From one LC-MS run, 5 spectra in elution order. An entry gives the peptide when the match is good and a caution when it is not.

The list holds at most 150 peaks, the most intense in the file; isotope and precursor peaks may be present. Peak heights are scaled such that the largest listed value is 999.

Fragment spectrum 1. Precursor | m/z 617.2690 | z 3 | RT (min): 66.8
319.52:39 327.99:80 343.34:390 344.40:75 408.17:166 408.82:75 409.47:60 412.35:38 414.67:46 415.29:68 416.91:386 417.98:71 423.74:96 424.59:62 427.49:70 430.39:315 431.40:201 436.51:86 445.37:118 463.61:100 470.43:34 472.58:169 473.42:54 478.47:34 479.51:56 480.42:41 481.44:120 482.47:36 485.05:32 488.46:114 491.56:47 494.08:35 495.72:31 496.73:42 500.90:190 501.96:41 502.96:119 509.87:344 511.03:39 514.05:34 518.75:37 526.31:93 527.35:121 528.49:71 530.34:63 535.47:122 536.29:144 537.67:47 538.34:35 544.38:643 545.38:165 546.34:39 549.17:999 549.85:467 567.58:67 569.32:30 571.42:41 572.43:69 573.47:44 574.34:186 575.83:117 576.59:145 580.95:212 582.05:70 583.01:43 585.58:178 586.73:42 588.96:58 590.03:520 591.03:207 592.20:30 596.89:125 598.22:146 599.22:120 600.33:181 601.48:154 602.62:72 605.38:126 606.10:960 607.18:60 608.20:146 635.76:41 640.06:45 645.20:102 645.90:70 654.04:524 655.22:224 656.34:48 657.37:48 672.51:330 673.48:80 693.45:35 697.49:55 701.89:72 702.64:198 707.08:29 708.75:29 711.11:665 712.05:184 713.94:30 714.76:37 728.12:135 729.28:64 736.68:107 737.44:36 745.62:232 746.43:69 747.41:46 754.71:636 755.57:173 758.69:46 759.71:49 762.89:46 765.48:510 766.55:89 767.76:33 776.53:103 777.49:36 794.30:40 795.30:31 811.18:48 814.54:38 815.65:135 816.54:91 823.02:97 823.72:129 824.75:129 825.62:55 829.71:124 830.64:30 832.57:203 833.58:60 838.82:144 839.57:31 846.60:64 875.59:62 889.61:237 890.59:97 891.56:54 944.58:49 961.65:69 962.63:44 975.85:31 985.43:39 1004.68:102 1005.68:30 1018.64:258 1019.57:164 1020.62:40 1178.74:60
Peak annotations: no assignments
Call: no reliable match

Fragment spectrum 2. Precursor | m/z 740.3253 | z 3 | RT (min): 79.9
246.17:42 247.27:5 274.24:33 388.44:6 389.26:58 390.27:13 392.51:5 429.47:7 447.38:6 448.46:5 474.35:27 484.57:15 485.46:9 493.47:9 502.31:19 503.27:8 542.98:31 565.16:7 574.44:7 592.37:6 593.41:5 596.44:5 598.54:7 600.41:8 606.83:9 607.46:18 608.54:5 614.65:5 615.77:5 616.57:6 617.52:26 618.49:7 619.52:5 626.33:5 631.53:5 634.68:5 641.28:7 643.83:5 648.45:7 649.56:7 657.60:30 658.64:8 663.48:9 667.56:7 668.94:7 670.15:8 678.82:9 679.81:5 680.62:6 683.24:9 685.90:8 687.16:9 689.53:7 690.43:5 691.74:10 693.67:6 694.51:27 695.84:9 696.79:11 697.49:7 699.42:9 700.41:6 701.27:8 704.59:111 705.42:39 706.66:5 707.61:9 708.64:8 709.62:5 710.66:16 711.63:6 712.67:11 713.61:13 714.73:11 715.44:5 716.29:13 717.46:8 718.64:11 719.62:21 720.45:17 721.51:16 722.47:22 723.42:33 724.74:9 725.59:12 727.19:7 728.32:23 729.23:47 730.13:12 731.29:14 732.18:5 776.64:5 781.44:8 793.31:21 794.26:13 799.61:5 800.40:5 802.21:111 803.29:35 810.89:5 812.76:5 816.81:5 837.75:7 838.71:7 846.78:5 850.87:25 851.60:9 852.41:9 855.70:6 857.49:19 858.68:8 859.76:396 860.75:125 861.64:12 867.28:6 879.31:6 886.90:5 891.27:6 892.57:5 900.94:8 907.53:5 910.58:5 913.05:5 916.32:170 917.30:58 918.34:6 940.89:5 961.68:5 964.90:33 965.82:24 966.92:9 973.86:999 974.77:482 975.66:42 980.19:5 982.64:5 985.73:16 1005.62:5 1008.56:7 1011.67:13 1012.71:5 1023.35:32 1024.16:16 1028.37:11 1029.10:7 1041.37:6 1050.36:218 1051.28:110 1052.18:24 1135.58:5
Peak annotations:
mz,ion
973.86,y16^2
859.76,y14^2
916.32,y15^2
802.21,y13^2
389.26,b3
246.17,a2
274.24,b2
542.98,y9^2
657.60,y11^2
474.35,a4
617.52,b5
390.27,b3 isotope
618.49,b5 isotope
Call: C(pam)VDIDEC(cam)TQVQHLC(cam)SQGR (more likely than not)

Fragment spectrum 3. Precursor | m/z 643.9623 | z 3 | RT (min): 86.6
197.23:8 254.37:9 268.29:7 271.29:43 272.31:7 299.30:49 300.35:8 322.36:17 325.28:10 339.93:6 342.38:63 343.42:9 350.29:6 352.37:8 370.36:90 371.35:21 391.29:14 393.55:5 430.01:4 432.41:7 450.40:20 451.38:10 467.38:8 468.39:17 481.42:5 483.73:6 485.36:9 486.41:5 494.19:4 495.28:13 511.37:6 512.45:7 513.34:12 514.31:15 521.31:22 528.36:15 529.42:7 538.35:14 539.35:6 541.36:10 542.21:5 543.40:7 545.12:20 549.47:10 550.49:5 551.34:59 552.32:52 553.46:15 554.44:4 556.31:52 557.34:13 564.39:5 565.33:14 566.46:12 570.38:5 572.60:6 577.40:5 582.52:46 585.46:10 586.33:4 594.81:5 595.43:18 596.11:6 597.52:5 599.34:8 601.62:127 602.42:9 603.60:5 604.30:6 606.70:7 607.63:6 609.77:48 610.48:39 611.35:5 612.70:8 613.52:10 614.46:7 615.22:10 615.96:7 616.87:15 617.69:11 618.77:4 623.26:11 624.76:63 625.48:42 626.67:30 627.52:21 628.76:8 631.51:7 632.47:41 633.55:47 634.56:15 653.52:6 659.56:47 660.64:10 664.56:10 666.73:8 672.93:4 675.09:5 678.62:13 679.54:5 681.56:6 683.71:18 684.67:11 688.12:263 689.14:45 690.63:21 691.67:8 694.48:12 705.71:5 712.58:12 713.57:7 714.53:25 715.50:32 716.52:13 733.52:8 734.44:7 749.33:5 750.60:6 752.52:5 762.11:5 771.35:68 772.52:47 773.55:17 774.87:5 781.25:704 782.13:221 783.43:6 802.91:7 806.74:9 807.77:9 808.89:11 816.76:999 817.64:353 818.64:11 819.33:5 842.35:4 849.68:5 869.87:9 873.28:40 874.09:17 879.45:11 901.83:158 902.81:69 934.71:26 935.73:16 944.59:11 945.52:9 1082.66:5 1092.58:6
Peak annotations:
mz,ion
816.76,y13^2
781.25,y12^2
688.12,y11^2
901.83,y15^2
601.62,y15^3 or y9-NH3^2
370.36,b5
551.34,y4
556.31,b6
299.30,b4
609.77,y9^2
659.56,y10^2
582.52,y14^3
271.29,a4
873.28,y14^2
690.63,b13^2
371.35,b5 isotope
557.34,b6 isotope
Call: GAGLAWGVHDC(pam)QLC(cam)SER (more likely than not)

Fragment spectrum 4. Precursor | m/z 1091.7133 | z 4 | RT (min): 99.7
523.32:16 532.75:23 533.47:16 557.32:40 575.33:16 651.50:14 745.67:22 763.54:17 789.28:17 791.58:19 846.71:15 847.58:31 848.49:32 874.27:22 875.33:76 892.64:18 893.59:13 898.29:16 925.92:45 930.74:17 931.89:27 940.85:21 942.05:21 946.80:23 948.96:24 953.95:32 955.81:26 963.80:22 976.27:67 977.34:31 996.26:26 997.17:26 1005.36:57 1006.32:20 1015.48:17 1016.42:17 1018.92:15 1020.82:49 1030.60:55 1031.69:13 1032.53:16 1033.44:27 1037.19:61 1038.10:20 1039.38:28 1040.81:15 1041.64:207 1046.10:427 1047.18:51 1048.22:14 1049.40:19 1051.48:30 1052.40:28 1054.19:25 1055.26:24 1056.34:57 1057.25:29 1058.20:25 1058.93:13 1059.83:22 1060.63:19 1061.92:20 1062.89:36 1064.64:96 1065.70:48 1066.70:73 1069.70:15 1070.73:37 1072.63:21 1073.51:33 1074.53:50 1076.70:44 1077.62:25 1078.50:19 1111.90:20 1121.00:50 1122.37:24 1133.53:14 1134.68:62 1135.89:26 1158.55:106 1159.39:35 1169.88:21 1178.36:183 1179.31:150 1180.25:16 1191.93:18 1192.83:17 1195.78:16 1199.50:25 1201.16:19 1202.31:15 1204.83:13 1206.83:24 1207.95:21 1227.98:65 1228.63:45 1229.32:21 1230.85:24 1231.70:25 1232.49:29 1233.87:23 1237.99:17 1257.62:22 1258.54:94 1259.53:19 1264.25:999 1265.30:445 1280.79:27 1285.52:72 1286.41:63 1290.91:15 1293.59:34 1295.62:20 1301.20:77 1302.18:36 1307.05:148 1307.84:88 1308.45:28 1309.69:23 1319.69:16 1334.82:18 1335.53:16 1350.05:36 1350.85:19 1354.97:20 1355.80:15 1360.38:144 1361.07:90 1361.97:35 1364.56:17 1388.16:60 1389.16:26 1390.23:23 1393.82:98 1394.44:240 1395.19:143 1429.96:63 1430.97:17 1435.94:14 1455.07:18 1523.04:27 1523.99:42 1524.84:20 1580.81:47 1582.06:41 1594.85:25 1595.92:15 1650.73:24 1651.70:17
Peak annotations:
mz,ion
1264.25,y33^3
1178.36,y20^2
1307.05,y34^3
1360.38,y35^3
1158.55,y30^3
1064.64,y9
1065.70,y9 isotope
Call: ALTC(cam)EPGYALKDGEC(cam)EDVDEC(cam)AMGTHTC(cam)Q(deam)PGFLC(cam)QNTK (more likely than not); or ALTC(cam)EPGYALKDGEC(cam)EDVDEC(cam)AMGTHTC(cam)QPGFLC(cam)QN(deam)TK (less likely); or ALTC(cam)EPGYALKDGEC(cam)EDVDEC(cam)AMGTHTC(cam)QPGFLC(cam)Q(deam)NTK (less likely)

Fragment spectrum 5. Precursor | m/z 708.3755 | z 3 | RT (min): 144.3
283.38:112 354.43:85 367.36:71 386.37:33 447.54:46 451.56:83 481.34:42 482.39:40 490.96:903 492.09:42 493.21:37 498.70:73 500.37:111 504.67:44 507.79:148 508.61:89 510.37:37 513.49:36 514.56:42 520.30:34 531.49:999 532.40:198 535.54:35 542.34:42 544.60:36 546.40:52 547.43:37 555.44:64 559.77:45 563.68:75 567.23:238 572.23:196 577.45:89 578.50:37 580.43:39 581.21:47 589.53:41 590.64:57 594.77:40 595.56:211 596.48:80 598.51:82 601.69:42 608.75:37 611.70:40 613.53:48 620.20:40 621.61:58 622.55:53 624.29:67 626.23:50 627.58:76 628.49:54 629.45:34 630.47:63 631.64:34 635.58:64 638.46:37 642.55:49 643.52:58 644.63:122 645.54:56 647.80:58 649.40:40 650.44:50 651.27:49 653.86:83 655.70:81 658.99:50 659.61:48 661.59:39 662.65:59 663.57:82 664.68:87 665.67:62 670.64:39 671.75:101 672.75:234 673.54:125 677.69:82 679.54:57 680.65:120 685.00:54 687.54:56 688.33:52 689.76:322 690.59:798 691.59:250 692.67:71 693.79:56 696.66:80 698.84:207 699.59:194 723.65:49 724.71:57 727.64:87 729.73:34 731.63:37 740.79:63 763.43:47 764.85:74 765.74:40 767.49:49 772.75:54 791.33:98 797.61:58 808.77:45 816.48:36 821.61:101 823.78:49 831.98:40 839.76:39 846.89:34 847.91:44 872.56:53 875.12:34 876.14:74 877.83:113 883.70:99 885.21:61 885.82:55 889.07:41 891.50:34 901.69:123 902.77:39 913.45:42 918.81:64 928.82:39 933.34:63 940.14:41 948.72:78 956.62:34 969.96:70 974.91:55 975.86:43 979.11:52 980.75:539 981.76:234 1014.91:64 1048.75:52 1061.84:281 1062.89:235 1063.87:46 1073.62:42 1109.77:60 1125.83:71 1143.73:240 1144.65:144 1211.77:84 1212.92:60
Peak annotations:
mz,ion
531.49,b5
490.96,y8^2
980.75,y8
1143.73,b10
981.76,y8 isotope
532.40,b5 isotope
1144.65,b10 isotope
901.69,b8
644.63,b6
883.70,y7
727.64,y5
598.51,y4
1109.77,y9
645.54,b6 isotope
902.77,b8 isotope
Call: QTSTIIQELEPGVEYFIR (almost certain)

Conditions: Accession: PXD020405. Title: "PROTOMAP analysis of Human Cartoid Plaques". The sample was taken from Homo sapiens. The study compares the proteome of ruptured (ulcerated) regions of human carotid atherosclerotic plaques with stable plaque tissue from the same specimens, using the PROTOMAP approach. The sample: material: carotid atherosclerotic plaque tissue; clinical group: carotid atherosclerosis; method: SDS-PAGE in-gel tryptic digest, label-free LC-MS/MS; fraction: gel band 2. The peptides result from digestion with trypsin. Precursor fragmentation: CID. Fragment masses are of low resolution, good to about 0.5 m/z.